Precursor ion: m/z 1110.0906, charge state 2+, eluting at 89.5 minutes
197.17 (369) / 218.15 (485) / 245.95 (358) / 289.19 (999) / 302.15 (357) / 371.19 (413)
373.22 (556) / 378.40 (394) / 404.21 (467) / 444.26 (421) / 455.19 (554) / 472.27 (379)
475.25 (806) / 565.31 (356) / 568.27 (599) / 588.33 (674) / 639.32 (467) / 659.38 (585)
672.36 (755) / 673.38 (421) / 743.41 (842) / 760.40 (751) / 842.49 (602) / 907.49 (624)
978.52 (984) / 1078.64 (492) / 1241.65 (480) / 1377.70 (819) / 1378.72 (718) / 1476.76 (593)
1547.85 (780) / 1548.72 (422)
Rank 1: KMLADLAVNDAVAFTALADAAK
Chance of being right: 99%
Modified residues: none; Formula: C98H163N25O31S; Calculated mass: 2218.1668 Da; Precursor mass error: -0.0 ppm; Matched intensity: 51%; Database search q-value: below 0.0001; From protein: Large ribosomal subunit protein bL20 (rplT, P66112); Protein positions: 93-114; Species: Streptococcus pneumoniae; Precursor neutral mass: 2218.167 Da; Residues the ladder does not order: K1-A4, D5-A7, N9-V12, F14-T15, A21-K22
Fragment annotation: 289.19 y3; 978.52 y10; 743.41 b7; 1377.70 y14; 475.25 y5; 588.33 y6; 907.49 y9; 842.49 b8; 1476.76 y15; 659.38 y7; 218.15 y2; 1241.65 b12; 404.21 y4; 444.26 b4

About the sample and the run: The biological source of the sample is Streptococcus pneumoniae TIGR4. Recorded for this sample: strain: TIGR4; material: purified 70S ribosome; genotype: wild type; extract: in-gel trypsin digest, three gel slices. Digestion of the proteins employed trypsin. The instrument in this experiment was Q Exactive HF.